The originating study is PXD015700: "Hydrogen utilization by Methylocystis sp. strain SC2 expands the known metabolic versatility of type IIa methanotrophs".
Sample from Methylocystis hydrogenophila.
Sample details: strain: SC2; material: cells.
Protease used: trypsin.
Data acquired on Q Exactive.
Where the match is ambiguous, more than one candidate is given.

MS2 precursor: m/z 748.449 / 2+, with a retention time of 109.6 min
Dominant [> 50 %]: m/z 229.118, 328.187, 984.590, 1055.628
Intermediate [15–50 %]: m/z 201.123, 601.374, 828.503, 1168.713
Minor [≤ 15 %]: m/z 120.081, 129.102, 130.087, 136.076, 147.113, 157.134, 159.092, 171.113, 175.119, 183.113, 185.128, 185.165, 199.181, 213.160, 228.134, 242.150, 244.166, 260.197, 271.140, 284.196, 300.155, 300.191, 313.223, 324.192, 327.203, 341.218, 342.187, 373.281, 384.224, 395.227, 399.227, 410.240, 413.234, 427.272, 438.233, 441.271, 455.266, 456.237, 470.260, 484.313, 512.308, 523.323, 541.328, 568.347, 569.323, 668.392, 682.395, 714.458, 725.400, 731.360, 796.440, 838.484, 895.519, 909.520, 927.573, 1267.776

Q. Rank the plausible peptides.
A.
1. VEVLAGVNLPMLIK 99%

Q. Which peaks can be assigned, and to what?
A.
129.102  y1-H2O+
130.087  y1-NH3+
147.113  y1+
157.134  int(LA-CO)
185.128  int(LA)
185.165  int(VL-CO)
201.123  a2+
213.160  int(VL)
228.134  int(NL)
229.118  b2+
242.150  int(LAG)
260.197  y2+
271.140  int(GVN)
284.196  int(VLA)
300.191  a3+
327.203  int(VNL)
328.187  b3+
341.218  int(VLAG)
342.187  int(LPM)
373.281  y3+
384.224  int(GVNL)
441.271  b4+
455.266  int(LPML)
484.313  a5+
512.308  b5+
601.374  y5+
668.392  b7+
714.458  y6+
828.503  y7+
895.519  b9+
927.573  y8+
984.590  y9+
1055.628  y10+
1168.713  y11+
1267.776  y12+

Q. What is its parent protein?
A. PTS fructose transporter subunit IIA (LMG27198_35950, A0A9W6GWZ0, Methylocystis echinoides), residues 85 to 98; number of other genes with the same peptide: 1.

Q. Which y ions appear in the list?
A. y1, y2, y3, y5, y6, y7, y8, y9, y10, y11 and y12.

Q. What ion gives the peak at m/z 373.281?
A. m/z 373.281, ion y3+, the last 3 residues (LIK), charge 1+.

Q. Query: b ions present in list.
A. b2, b3, b4, b5, b7 and b9.